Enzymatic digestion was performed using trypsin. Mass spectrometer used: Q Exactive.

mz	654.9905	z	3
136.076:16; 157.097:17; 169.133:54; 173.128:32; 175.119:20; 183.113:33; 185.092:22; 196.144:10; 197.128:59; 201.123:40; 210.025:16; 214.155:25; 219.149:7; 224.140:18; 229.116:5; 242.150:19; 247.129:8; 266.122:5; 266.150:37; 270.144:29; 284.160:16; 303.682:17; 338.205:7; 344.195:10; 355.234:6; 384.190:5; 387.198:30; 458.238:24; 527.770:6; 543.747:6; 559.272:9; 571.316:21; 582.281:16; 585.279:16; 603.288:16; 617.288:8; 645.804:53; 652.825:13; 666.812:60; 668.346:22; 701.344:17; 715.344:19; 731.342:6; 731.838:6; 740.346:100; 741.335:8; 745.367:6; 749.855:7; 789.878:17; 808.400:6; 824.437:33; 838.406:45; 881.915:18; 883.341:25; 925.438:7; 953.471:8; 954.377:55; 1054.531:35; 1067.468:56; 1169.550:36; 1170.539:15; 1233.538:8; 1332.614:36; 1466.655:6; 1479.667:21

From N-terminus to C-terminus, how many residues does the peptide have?
17 amino acid residues.

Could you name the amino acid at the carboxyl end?
E, glutamate.

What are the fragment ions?
247.129 -> y2; 384.190 -> y3; 668.346 -> y5; 824.437 -> y7; 953.471 -> y8; 1054.531 -> y9; 527.770 -> y9^2; 1169.550 -> y10; 585.279 -> y10^2; 1332.614 -> y11; 666.812 -> y11^2; 1479.667 -> y12; 740.346 -> y12^2; 789.878 -> y13^2; 838.406 -> y14^2; 559.272 -> y14^3; 881.915 -> y15^2; 925.438 -> y16^2; 201.123 -> b2; 229.116 -> y2-18; 731.342 -> y12-18^2; 731.838 -> y12-17^2; 183.113 -> b2-18; 270.144 -> b3-18; 173.128 -> a2; 157.097 -> int(GV); 169.133 -> int(PV-28); 185.092 -> int(SP); 197.128 -> int(PV); 266.150 -> int(SPV-18); 284.160 -> int(SPV); 344.195 -> int(PVF); 136.076 -> Y immonium

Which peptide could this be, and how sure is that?
ISSPVFYDTEGVRQHVE [99%]